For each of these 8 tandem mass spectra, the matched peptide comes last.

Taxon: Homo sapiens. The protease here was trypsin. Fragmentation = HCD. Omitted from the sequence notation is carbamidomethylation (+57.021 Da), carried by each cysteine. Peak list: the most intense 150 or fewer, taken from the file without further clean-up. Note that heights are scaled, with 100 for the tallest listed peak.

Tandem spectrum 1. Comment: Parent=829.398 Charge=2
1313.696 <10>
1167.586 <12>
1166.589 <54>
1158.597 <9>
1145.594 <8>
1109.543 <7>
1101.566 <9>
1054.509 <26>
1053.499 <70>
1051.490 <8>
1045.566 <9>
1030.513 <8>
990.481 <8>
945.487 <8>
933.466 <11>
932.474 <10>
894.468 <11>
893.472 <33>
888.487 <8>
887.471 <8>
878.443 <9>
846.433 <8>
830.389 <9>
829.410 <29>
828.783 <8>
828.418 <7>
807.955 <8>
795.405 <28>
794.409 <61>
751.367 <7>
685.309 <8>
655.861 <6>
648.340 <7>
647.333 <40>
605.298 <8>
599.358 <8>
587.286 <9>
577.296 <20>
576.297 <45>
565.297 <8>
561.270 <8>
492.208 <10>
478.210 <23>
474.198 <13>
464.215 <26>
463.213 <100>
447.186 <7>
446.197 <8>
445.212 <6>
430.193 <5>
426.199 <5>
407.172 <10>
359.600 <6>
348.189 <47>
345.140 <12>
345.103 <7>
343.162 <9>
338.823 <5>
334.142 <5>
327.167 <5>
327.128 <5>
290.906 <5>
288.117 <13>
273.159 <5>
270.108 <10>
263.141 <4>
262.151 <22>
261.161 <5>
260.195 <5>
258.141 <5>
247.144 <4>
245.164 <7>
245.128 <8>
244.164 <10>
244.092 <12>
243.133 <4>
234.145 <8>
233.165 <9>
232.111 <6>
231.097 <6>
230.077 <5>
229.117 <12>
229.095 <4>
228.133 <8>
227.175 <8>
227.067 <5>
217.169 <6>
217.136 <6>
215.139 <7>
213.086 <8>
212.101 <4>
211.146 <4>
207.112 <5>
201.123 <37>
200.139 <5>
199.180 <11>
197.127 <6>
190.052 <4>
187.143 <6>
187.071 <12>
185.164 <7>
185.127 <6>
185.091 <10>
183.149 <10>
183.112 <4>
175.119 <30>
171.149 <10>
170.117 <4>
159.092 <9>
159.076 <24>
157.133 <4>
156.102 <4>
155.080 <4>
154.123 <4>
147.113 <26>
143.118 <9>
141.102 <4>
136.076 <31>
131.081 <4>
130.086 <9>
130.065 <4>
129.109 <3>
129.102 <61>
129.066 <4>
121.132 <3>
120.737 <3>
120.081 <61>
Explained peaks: 147.113 y1, 234.145 y2, 348.189 y3, 463.213 y4, 576.297 y5, 647.333 y6, 794.409 y7, 893.472 y8, 1053.499 y9, 1166.589 y10, 159.076 b2, 288.117 b3, 345.140 b4, 492.208 b5, 605.298 b6, 129.102 y1-H2O, 130.086 y1-NH3, 270.108 b3-H2O, 327.128 b4-H2O, 474.198 b5-H2O, 587.286 b6-H2O, 131.081 a2, 464.215 a5, 577.296 a6, 157.133 AI-CO internal, 185.127 AI internal, 187.071 GE internal, 201.123 IN(deam)-CO internal, 229.117 IN(deam) internal, 230.077 N(deam)N internal, 233.165 FL-CO internal, 244.092 GEG internal, 247.144 VF internal, 261.161 FL internal, 334.142 EGF internal, 343.162 IN(deam)N internal, 407.172 CVF internal, 430.193 IN(deam)NS internal, 478.210 GFLC internal, 120.081 immonium F, 648.340 y6 iso1, 795.405 y7 iso1, 894.468 y8 iso1, 1054.509 y9 iso1, 1167.586 y10 iso1
Candidate: TGEGFLCVFAIN(deam)NSK (firm)
Chemical formula: C73H112N18O24S; Theoretical neutral mass: 1656.7818 Da; Measured neutral mass: 1656.781 Da

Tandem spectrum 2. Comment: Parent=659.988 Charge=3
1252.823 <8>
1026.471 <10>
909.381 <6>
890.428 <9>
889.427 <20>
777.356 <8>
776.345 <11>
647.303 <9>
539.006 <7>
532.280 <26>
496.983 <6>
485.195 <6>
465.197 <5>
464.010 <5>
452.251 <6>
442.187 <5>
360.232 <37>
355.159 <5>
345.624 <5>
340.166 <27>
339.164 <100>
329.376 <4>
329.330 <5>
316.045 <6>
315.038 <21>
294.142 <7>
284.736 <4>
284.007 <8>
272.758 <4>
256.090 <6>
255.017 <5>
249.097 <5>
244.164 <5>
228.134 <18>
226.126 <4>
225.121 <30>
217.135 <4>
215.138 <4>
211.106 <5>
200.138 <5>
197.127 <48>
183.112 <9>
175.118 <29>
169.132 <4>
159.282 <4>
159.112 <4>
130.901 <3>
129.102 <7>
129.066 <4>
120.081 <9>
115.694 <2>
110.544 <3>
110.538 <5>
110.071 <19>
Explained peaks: 175.118 y1, 360.232 y3, 532.280 y5, 647.303 y6, 776.345 y7, 889.427 y8, 225.121 b2, 339.164 b3, 452.251 b4, 197.127 a2, 200.138 LN-CO internal, 228.134 LN internal, 110.071 immonium H, 226.126 b2 iso1, 340.166 b3 iso1, 890.428 y8 iso1
Candidate: (pyro)-QLNLDASVQHLEDGDGKR (firm)
Chemical formula: C82H132N26O31; Theoretical neutral mass: 1976.9552 Da; Measured neutral mass: 1976.942 Da

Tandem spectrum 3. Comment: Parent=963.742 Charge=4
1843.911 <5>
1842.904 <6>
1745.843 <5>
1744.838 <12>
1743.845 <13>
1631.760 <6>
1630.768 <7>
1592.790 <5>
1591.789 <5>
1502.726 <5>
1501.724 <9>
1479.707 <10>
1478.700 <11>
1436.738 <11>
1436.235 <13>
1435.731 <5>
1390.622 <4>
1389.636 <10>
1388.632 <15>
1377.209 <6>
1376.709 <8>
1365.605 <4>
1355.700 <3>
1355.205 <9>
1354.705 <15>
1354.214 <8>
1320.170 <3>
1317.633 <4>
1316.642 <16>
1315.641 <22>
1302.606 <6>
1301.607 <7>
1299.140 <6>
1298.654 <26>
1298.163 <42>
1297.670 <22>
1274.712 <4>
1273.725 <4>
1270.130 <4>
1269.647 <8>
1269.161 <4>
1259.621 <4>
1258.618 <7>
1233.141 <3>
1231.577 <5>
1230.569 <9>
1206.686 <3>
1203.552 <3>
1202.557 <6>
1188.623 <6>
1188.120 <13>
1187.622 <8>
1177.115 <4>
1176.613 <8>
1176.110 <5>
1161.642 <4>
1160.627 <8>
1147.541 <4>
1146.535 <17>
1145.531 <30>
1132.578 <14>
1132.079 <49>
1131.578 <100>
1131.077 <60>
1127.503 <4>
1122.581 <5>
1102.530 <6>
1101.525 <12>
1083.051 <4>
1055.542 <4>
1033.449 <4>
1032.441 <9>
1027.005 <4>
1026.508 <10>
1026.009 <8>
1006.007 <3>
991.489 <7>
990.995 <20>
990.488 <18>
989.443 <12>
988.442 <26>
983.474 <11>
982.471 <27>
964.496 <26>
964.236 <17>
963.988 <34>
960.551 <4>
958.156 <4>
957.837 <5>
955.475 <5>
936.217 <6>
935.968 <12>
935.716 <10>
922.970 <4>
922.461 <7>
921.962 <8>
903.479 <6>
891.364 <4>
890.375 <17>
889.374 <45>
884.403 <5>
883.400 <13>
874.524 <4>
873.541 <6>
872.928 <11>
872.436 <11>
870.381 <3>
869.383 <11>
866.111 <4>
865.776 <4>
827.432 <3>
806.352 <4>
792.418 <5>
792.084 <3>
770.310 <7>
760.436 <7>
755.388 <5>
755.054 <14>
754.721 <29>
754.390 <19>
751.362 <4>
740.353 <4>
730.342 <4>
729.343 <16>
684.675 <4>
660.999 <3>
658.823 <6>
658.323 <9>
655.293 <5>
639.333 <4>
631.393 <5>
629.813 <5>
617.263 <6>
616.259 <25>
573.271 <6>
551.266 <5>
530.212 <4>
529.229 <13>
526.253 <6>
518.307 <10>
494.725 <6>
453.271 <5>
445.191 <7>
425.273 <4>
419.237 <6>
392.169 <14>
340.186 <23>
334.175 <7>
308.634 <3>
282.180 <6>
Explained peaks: 392.169 y3, 529.229 y4, 616.259 y5, 308.634 y5(2+), 729.343 y6, 889.374 y7, 445.191 y7(2+), 988.442 y8, 494.725 y8(2+), 1101.525 y9, 551.266 y9(2+), 1230.569 y10, 1301.607 y11, 1388.632 y12, 1501.724 y13, 751.362 y13(2+), 1630.768 y14, 1743.845 y15, 872.436 y15(2+), 1842.904 y16, 921.962 y16(2+), 990.488 y17(2+), 1026.009 y18(2+), 1131.077 y20(2+), 754.390 y20(3+), 1187.622 y21(2+), 792.084 y21(3+), 1269.161 y22(2+), 1297.670 y23(2+), 1354.214 y24(2+), 1435.731 y25(2+), 340.186 b3, 453.271 b4, 639.333 b6, 883.400 b8, 982.471 b9, 1145.531 b10, 1258.618 b11, 1315.641 b12, 1478.700 b13, 1591.789 b14, 1176.110 b21(2+), 425.273 a4, 282.180 PLA internal, 334.175 YIG internal, 419.237 PLAH internal, 518.307 PLAHV internal, 526.253 PELGE internal, 631.393 PLAHVL internal, 655.293 PELGEE internal, 617.263 y5 iso1, 730.342 y6 iso1, 754.721 y20(3+) iso1, 755.054 y20(3+) iso2, 755.388 y20(3+) iso3, 792.418 y21(3+) iso1, 884.403 b8 iso1, 890.375 y7 iso1, 922.461 y16(2+) iso1, 922.970 y16(2+) iso2, 983.474 b9 iso1, 989.443 y8 iso1, 990.995 y17(2+) iso1, 991.489 y17(2+) iso2, 1026.508 y18(2+) iso1, 1027.005 y18(2+) iso2, 1102.530 y9 iso1, 1131.578 y20(2+) iso1, 1132.079 y20(2+) iso2, 1132.578 y20(2+) iso3, 1146.535 b10 iso1, 1147.541 b10 iso2, 1176.613 b21(2+) iso1, 1177.115 b21(2+) iso2, 1188.120 y21(2+) iso1, 1188.623 y21(2+) iso2, 1231.577 y10 iso1, 1259.621 b11 iso1, 1298.163 y23(2+) iso1, 1298.654 y23(2+) iso2, 1302.606 y11 iso1, 1316.642 b12 iso1, 1354.705 y24(2+) iso1, 1355.205 y24(2+) iso2, 1355.700 y24(2+) iso3, 1389.636 y12 iso1, 1436.235 y25(2+) iso1, 1436.738 y25(2+) iso2, 1479.707 b13 iso1, 1502.726 y13 iso1, 1592.790 b14 iso1, 1631.760 y14 iso1, 1744.838 y15 iso1, 1745.843 y15 iso2, 1843.911 y16 iso1
Candidate: IPELGEEDVYIGYLPLAHVLELSAELVCLSHGCR (good)
Chemical formula: C172H271N43O53S2; Theoretical neutral mass: 3850.9274 Da; Measured neutral mass: 3850.939 Da

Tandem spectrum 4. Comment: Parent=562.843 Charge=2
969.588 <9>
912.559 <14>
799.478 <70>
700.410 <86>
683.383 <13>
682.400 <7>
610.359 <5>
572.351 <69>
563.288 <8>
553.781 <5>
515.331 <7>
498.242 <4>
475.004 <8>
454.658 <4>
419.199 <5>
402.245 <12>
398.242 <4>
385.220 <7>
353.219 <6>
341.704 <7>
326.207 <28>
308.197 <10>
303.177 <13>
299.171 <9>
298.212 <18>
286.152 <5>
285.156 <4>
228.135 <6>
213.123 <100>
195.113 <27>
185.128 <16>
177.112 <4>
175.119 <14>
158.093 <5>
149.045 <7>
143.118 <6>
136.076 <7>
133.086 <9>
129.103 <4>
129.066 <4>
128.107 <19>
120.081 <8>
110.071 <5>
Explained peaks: 175.119 y1, 303.177 y3, 402.245 y4, 515.331 y5, 572.351 y6, 700.410 y7, 799.478 y8, 912.559 y9, 969.588 y10, 213.123 b2, 326.207 b3, 610.359 b6, 158.093 y1-NH3, 286.152 y3-NH3, 385.220 y4-NH3, 683.383 y7-NH3, 195.113 b2-H2O, 308.197 b3-H2O, 128.107 a1, 185.128 a2, 298.212 a3, 129.066 GA internal, 228.135 VQ internal, 285.156 VQG internal, 299.171 QGI internal, 398.242 GIVQ internal
Candidate: (ac)-LGIVQGIVGAR (firm)
Chemical formula: C50H89N15O14; Theoretical neutral mass: 1123.6713 Da; Measured neutral mass: 1123.671 Da

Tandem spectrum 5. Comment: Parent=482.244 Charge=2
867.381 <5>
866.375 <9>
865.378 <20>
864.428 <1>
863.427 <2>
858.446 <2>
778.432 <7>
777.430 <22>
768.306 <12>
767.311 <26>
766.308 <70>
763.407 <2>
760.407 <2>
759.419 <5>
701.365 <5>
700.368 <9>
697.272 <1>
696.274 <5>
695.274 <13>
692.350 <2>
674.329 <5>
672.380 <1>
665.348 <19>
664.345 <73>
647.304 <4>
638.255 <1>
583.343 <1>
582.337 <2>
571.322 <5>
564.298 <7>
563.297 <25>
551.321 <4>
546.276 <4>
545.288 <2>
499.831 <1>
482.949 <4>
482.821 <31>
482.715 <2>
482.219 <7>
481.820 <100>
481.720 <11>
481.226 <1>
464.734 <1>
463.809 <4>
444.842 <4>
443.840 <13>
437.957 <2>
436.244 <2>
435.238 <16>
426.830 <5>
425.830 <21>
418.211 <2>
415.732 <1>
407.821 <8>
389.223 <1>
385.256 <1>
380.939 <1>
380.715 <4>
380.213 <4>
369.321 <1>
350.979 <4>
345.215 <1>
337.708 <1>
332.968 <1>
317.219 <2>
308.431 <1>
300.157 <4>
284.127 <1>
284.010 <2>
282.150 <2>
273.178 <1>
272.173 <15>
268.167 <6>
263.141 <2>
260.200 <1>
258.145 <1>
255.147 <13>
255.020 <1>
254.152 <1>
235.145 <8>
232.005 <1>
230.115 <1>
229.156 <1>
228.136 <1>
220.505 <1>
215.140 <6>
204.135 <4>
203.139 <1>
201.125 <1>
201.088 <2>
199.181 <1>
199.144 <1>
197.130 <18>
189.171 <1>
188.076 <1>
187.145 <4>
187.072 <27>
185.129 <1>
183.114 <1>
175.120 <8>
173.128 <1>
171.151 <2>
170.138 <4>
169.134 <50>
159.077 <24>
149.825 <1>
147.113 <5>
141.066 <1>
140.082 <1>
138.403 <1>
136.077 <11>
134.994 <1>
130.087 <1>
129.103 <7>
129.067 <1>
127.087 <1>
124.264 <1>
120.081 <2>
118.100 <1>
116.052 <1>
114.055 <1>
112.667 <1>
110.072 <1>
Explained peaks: 175.120 y1, 272.173 y2, 435.238 y3, 563.297 y4, 282.150 y4(2+), 664.345 y5, 777.430 y6, 389.223 y6(2+), 187.072 b2, 300.157 b3, 255.147 y2-NH3, 418.211 y3-NH3, 545.288 y4-H2O, 759.419 y6-H2O, 760.407 y6-NH3, 380.213 y6-H2O(2+), 415.732 y7-H2O(2+), 159.077 a2, 185.129 AL internal, 187.145 LT-CO internal, 197.130 LT-H2O internal, 215.140 LT internal, 230.115 TQ internal, 136.077 immonium Y, 188.076 b2 iso1, 273.178 y2 iso1, 436.244 y3 iso1, 564.298 y4 iso1, 665.348 y5 iso1, 778.432 y6 iso1
Candidate: DALTQYPR (good)
Chemical formula: C42H66N12O14; Theoretical neutral mass: 962.4821 Da; Measured neutral mass: 962.473 Da

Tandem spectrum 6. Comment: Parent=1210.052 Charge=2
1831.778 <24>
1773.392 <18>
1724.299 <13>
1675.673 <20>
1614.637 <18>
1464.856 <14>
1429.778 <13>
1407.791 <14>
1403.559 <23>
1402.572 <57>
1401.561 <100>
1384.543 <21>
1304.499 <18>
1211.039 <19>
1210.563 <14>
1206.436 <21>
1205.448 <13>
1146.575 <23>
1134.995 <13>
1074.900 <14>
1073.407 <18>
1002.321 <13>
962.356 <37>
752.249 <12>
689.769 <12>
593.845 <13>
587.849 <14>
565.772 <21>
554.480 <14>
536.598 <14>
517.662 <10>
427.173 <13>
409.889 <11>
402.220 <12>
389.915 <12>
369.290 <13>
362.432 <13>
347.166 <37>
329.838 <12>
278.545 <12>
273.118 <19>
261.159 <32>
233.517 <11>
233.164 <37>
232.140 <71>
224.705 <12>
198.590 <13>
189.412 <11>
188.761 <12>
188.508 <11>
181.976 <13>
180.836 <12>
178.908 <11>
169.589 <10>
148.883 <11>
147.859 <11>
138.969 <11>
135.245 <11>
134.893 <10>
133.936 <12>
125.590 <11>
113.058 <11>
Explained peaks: 232.140 y2, 347.166 y3, 962.356 y8, 1205.448 y10, 1304.499 y11, 1401.561 y12, 261.159 b2, 1384.543 y12-NH3, 233.164 a2, 273.118 SQG internal, 1402.572 y12 iso1
Candidate: FLLSQGVCIPVQDCGCTHN(deam)GR (good)
Chemical formula: C100H159N31O33S3; Theoretical neutral mass: 2418.0879 Da; Measured neutral mass: 2418.089 Da

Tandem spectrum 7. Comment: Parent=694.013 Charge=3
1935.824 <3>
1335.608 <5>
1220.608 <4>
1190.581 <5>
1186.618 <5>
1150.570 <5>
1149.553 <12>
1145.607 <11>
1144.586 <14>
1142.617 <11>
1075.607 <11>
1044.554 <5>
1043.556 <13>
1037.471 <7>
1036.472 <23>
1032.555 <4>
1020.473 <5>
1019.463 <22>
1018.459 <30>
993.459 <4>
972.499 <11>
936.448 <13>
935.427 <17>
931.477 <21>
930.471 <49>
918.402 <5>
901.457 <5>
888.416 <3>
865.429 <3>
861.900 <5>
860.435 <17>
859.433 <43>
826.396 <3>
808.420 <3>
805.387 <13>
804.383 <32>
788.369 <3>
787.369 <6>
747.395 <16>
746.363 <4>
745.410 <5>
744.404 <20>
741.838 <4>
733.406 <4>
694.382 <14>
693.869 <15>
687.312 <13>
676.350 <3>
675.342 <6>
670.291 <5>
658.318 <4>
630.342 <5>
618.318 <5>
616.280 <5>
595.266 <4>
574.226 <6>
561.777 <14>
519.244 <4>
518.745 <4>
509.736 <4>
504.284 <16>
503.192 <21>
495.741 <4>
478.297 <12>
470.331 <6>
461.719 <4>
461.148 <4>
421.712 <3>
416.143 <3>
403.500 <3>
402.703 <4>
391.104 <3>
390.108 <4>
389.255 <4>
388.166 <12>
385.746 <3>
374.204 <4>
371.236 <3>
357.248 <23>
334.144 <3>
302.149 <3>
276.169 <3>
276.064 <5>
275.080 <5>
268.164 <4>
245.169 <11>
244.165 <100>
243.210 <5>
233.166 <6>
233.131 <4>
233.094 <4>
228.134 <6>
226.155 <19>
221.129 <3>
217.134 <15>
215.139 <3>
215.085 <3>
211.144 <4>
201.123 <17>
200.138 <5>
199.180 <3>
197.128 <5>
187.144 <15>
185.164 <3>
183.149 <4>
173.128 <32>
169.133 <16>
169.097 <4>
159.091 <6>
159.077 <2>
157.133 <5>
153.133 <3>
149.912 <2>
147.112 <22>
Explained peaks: 147.112 y1, 244.165 y2, 357.248 y3, 470.331 y4, 744.404 y6, 859.433 y7, 930.471 y8, 1043.556 y9, 1144.586 y10, 276.169 b2, 389.255 b3, 504.284 b4, 675.342 b6, 804.383 b7, 402.703 b7(2+), 935.427 b8, 1036.472 b9, 518.745 b9(2+), 1149.553 b10, 1220.608 b11, 1335.608 b12, 861.900 b15(2+), 226.155 y2-H2O, 421.712 y7-NH3(2+), 371.236 b3-H2O, 658.318 b6-NH3, 787.369 b7-NH3, 918.402 b8-NH3, 1018.459 b9-H2O, 509.736 b9-H2O(2+), 183.149 LP-CO internal, 187.144 TL-CO internal, 197.128 TL-H2O internal, 200.138 NL-CO internal, 211.144 LP internal, 215.085 MT-H2O internal, 215.139 TL internal, 228.134 NL internal, 233.094 MT internal, 275.080 CN internal, 276.064 DC internal, 388.166 CNL internal, 390.108 DCN internal, 416.143 DGNE internal, 503.192 DCNL internal, 245.169 y2 iso1, 519.244 b9(2+) iso1, 676.350 b6 iso1, 745.410 y6 iso1, 788.369 b7-NH3 iso1, 805.387 b7 iso1, 860.435 y7 iso1, 931.477 y8 iso1, 1019.463 b9-H2O iso1, 1020.473 b9-H2O iso2, 1037.471 b9 iso1, 1044.554 y9 iso1
Candidate: KFLDGNEMTLADCNLLPK at M+1 (good)
Chemical formula: C90H147N23O29S2; Theoretical neutral mass: 2078.0176 Da; Measured neutral mass: 2079.017 Da (M+1 peak)

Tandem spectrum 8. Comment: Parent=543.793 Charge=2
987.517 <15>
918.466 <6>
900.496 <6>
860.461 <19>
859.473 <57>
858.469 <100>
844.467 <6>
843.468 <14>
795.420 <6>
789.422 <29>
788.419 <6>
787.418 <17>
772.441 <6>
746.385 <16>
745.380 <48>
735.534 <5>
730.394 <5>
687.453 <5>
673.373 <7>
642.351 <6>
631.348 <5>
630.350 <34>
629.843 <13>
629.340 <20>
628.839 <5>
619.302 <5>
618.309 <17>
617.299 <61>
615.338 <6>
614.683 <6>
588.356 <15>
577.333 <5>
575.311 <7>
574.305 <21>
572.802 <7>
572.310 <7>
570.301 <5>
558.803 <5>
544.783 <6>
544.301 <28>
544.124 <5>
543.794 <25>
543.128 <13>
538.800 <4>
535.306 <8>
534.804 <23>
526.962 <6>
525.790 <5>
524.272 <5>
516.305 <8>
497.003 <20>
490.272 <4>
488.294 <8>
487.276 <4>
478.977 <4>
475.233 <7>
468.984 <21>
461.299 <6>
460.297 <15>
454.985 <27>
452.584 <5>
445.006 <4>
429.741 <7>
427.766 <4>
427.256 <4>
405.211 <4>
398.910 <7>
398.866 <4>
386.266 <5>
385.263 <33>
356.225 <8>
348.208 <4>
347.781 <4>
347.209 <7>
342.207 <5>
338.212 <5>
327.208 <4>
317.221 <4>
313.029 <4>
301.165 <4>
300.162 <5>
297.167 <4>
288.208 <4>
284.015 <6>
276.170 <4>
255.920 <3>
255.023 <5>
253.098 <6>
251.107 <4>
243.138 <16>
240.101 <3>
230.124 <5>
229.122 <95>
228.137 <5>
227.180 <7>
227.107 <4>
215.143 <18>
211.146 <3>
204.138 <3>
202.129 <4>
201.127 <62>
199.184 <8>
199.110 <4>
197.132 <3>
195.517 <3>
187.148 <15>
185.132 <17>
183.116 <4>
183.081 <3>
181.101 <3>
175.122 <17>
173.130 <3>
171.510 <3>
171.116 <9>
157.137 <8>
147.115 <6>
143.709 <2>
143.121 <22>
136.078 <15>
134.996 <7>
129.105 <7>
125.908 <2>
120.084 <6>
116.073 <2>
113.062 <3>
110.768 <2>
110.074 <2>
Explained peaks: 175.122 y1, 288.208 y2, 385.263 y3, 516.305 y4, 630.350 y5, 745.380 y6, 858.469 y7, 987.517 y8, 229.122 b2, 342.207 b3, 201.127 a2, 543.794 precursor(2+), 202.129 a2 iso1, 230.124 b2 iso1, 386.266 y3 iso1, 544.301 precursor(2+) iso1, 631.348 y5 iso1, 746.385 y6 iso1, 859.473 y7 iso1
Candidate: VELDNMPLR (good)
Chemical formula: C46H79N13O15S; Theoretical neutral mass: 1085.5539 Da; Measured neutral mass: 1085.571 Da